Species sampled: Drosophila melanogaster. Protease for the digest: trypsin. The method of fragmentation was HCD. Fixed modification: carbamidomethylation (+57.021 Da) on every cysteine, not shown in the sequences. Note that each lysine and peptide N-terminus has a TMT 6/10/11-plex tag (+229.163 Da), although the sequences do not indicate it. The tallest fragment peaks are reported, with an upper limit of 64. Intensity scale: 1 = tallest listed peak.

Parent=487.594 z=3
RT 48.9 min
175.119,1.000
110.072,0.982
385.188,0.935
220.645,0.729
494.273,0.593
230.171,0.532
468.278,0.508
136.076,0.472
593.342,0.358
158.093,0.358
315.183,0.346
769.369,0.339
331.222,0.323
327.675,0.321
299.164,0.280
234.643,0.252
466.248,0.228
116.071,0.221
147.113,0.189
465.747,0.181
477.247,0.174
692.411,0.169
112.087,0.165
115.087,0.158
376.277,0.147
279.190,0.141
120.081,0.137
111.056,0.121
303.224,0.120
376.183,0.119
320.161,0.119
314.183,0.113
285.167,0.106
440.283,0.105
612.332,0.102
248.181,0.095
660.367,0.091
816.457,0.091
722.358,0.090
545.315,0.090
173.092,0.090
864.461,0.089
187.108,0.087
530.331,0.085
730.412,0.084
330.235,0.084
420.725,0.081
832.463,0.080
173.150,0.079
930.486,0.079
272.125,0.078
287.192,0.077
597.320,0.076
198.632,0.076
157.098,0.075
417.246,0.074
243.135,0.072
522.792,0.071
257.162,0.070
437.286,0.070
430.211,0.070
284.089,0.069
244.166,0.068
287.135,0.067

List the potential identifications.
THEGDVVYGVR
Posterior probability: 0.99

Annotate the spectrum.
- 110.072: imm H
- 112.087: imm R-NH3
- 136.076: imm Y
- 157.098: internal GV
- 158.093: y1-NH3
- 175.119: y1
- 230.171: tag ion
- 234.643: b2^2+
- 257.162: y2-NH3
- 272.125: internal GDV
- 299.164: b3^2+
- 303.224: a1
- 314.183: y3-NH3
- 320.161: internal VYG
- 327.675: b4^2+
- 331.222: b1
- 376.183: b5-H2O^2+
- 385.188: b5^2+
- 440.283: a2
- 468.278: b2
- 477.247: y4-NH3
- 494.273: y4
- 593.342: y5
- 597.320: b3
- 692.411: y6
- 769.369: b5
- 864.461: y8

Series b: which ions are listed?
b1, b2, b3, b4 and b5.